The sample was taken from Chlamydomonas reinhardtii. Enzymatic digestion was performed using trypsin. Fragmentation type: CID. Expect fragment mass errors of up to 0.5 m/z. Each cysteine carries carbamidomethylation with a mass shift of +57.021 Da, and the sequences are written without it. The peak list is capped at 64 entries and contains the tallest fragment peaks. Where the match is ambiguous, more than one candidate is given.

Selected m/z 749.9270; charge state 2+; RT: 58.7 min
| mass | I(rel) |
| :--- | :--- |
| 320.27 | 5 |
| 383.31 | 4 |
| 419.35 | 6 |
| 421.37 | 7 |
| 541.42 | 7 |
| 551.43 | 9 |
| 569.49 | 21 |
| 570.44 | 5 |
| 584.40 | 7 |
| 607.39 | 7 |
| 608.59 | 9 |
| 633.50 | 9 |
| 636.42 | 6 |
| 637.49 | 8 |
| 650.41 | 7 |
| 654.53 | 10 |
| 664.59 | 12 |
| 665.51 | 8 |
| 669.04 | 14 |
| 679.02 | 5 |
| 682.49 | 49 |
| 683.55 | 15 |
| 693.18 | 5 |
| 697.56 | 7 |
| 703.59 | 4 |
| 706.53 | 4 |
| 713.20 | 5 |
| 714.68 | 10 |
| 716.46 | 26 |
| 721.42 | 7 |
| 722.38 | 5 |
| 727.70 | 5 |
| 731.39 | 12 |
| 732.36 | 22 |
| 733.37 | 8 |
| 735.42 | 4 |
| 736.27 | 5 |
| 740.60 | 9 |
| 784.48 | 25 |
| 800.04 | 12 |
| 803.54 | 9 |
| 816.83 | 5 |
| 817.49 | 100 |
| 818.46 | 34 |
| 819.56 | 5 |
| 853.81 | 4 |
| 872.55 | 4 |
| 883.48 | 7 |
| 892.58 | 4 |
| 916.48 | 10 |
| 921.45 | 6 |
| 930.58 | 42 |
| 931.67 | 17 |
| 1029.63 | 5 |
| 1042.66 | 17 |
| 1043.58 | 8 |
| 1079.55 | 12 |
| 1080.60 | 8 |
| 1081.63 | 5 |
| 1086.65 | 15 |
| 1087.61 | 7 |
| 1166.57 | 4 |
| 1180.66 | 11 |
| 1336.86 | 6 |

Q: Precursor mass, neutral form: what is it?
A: It comes to 1497.839 Da, via (m/z − 1.00728) × 2.

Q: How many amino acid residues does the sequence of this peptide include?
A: Residue count: 14.

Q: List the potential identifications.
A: GILEGVIPLGMFPR, 99%

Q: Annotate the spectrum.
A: 419.35 y3 | 541.42 a6 | 551.43 b6-H2O | 569.49 b6 | 570.44 b6 iso1 | 607.39 y5 | 608.59 y11++ | 682.49 b7 | 683.55 b7 iso1 | 721.42 y13++ | 817.49 y7 | 818.46 y7 iso1 | 892.58 b9 | 930.58 y8 | 931.67 y8 iso1 | 1029.63 y9 | 1086.65 y10 | 1087.61 y10 iso1

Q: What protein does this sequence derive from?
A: Exoribonuclease phosphorolytic domain-containing protein (CHLRE_14g624500v5, A0A2K3CY88), residues 95 to 108.

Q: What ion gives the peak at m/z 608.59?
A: The peak at m/z 608.59 belongs to y11++, i.e. the last 11 residues (EGVIPLGMFPR), charge 2+.

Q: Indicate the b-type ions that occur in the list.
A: b6, b7 and b9.